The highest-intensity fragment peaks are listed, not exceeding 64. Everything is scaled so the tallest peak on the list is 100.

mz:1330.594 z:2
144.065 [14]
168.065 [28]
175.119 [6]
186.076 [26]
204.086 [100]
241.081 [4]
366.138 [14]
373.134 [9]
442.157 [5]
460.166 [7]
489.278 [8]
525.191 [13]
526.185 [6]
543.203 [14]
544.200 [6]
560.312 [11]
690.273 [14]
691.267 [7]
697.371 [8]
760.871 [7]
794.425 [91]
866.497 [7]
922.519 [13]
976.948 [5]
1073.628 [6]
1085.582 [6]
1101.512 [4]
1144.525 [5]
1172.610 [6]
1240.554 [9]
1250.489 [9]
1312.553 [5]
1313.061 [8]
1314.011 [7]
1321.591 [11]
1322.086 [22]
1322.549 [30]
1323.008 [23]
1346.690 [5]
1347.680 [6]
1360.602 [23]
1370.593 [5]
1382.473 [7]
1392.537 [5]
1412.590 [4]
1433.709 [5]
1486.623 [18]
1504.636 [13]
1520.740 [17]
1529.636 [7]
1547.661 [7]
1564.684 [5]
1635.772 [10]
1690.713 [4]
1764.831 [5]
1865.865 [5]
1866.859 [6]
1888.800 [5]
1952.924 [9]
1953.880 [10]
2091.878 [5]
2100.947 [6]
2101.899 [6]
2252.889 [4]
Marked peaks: 175.119 y_1; 489.278 y_4; 560.312 y_5; 697.371 y_6; 794.425 y_7; 922.519 y_8; 1085.582 y_9; 1172.610 y_10; 1346.690 y_12; 1433.709 y_13; 1520.740 y_14; 760.871 y_14(2+); 1635.772 y_15; 1764.831 y_16; 1865.865 y_17; 976.948 y_18(2+); 1144.525 y_21(2+); 373.134 b_3; 460.166 b_4; 241.081 b_2-18; 442.157 b_4-18; 543.203 b_5-18; 690.273 b_6-18; 691.267 b_6-17; 1321.591 precursor-18(2+); 1322.086 precursor-17(2+); 1866.859 y_17 isotope
First choice: [Acetyl]-SENSTFSTEDSSSSSYKPHASNLR (confident)
Modifications: acetylation on the N-terminus; Elemental formula: C109H166N32O46; Calculated mass: 2659.1634 Da; Share of listed intensity explained: 40%; Bond coverage: 17 of 23; Source protein: 6-phosphofructo-2-kinase/fructose-2,6-bisphosphatase 2 (Pfkfb2, Q9JJH5); Location: 2-25; Species: Rattus norvegicus; Measured neutral mass: 2659.173 Da

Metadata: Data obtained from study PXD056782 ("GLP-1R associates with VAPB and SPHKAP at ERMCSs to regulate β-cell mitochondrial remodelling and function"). Organism of origin: Rattus norvegicus. Experimental condition: material: beta cell line (insulinoma cells); extract: anti-FLAG co-immunoprecipitate, on-bead tryptic digest. Protein cleavage by trypsin. Spectra were recorded on Q Exactive using HCD fragmentation.